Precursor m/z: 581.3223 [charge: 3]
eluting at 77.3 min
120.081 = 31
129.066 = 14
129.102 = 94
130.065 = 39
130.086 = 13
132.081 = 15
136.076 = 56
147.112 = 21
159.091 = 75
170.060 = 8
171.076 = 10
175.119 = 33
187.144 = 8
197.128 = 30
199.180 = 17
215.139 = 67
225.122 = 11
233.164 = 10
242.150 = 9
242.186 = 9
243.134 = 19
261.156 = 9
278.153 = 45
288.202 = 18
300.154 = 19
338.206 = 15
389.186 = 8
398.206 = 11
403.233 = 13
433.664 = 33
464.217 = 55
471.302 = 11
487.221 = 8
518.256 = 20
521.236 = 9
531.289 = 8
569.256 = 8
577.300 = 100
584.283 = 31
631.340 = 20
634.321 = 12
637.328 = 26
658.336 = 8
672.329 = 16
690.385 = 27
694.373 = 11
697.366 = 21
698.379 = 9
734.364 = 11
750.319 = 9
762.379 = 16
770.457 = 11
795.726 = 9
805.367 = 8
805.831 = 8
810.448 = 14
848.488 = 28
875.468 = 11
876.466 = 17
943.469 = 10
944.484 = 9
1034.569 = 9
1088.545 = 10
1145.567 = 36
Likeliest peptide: EILLKGPDWILGEMK (very strong)
Mods: none; Theoretical neutral mass: 1740.9484 Da; Mass error: -1.9 ppm; Cleavages seen: 10 of 14; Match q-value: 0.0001; Neutral mass: 1740.945 Da; Order not fixed by the main ion series: E1-I2, P7-D8, G12-E13
Fragment ions: y1-H2O = 129.102, y1-NH3 = 130.086, y1 = 147.112, W immonium = 159.091, a2 = 215.139, b2-H2O = 225.122, internal LK = 242.186, b2 = 243.134, y2 = 278.153, internal LGE = 300.154, b3-H2O = 338.206, y3-H2O = 389.186, internal KGPD = 398.206, y4 = 464.217, y5 = 577.300, y11++ = 637.328, y6 = 690.385, b8-H2O = 848.488, y7 = 876.466, b9-H2O = 1034.569, y9 = 1088.545, y10 = 1145.567

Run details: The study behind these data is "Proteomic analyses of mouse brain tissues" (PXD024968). The sample analysed here came from Mus musculus. Proteolytic enzyme: trypsin. Spectra from Q Exactive HF, fragmentation method HCD.